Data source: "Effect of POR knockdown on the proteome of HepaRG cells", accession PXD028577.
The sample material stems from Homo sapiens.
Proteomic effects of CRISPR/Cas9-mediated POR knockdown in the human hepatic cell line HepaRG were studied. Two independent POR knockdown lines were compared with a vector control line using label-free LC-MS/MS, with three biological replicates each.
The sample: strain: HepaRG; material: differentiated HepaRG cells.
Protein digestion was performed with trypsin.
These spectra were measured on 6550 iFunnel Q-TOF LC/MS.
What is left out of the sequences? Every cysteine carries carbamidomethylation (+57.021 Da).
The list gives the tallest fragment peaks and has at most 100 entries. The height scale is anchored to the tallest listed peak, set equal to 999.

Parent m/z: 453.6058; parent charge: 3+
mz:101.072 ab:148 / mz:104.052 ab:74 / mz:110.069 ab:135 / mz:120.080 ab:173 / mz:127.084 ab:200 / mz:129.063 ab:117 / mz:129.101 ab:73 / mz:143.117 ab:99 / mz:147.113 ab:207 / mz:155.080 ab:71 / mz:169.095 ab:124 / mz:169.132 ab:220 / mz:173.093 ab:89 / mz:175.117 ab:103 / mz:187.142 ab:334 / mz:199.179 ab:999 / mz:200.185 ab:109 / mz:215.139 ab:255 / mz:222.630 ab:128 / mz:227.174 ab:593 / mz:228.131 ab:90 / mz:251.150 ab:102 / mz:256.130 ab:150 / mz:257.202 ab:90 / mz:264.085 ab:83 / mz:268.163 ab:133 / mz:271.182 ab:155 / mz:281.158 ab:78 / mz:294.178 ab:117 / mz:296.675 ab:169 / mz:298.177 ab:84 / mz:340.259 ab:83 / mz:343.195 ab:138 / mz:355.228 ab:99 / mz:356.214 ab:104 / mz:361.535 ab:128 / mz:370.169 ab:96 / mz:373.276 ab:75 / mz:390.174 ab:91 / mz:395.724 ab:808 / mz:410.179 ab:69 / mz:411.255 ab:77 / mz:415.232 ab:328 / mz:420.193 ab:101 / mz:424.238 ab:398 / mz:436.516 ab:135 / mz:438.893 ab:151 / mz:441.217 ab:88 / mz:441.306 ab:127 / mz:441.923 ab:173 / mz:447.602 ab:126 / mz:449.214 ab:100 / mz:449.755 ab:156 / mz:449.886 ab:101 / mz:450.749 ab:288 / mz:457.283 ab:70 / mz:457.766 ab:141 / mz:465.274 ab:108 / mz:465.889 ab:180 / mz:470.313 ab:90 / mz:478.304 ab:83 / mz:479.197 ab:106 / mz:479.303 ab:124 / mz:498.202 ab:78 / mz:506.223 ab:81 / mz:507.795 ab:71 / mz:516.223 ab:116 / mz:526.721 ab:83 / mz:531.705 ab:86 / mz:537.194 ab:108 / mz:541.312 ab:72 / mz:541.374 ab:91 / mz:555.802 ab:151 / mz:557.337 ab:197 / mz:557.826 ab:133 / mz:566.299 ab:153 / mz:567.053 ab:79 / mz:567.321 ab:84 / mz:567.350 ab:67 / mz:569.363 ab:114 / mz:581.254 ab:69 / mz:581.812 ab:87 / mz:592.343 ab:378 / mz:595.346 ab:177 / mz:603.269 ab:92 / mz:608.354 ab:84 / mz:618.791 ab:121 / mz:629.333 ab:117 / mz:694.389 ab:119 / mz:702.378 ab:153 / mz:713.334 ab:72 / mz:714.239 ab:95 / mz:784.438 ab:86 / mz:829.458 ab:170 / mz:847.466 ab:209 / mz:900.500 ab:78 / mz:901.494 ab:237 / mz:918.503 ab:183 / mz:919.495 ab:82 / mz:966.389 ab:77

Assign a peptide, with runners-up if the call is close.
IITLAGPTNAIFK, probability 99%

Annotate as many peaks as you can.
y1 at 147.113, y2 at 294.178, y4 at 478.304, y5 at 592.343, y5(2+) at 296.675, y7(2+) at 395.724, y8 at 847.466, y8(2+) at 424.238, y9 at 918.503, b2 at 227.174, b4 at 441.306, b6 at 569.363, y1-18 at 129.101, y8-18 at 829.458, y8-18(2+) at 415.232, y9-18 at 900.500, y9-18(2+) at 450.749, a2 at 199.179, p-18(3+) at 447.602, internal GP at 155.080, internal IT-28 at 187.142, internal IT at 215.139, internal GPT at 256.130, internal TLAG at 343.195, internal GPTN at 370.169, imm F at 120.080

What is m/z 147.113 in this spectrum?
The ion observed at m/z 147.113 is y1. It represents the last residue (K), charge 1+.

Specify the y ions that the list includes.
y1, y2, y4, y5, y7, y8 and y9.

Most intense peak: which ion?
Assignment for m/z 199.179: a2, i.e. the first 2 residues (II), charge 1+, minus CO.

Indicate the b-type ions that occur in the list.
b2, b4 and b6.